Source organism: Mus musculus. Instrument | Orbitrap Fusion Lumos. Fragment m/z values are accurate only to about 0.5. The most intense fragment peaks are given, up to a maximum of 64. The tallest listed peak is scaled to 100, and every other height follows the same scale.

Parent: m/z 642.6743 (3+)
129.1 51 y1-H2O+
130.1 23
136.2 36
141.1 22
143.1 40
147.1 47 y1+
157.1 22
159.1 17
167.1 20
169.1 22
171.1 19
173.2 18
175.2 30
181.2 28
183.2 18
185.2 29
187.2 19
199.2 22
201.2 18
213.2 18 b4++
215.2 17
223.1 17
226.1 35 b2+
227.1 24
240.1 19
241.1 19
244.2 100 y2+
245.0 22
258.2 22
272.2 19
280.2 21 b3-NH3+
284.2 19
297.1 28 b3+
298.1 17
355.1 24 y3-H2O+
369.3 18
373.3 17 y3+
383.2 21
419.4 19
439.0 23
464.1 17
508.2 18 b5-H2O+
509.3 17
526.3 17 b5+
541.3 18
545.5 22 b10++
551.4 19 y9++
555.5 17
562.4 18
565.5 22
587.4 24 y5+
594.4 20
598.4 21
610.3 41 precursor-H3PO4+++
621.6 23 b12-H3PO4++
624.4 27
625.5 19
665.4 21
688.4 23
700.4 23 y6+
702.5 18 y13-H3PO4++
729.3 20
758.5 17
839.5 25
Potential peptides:
1. KPAQTLVSPS(+79.97)HLLTEPK [0.75]
2. KPAQTLVS(+79.97)PSHLLTEPK [0.20]
Positional isomers that this scan does not fully resolve.
Protein: Coiled-coil and C2 domain-containing protein 1B (Cc2d1b, Q8BRN9)
Location: 495-511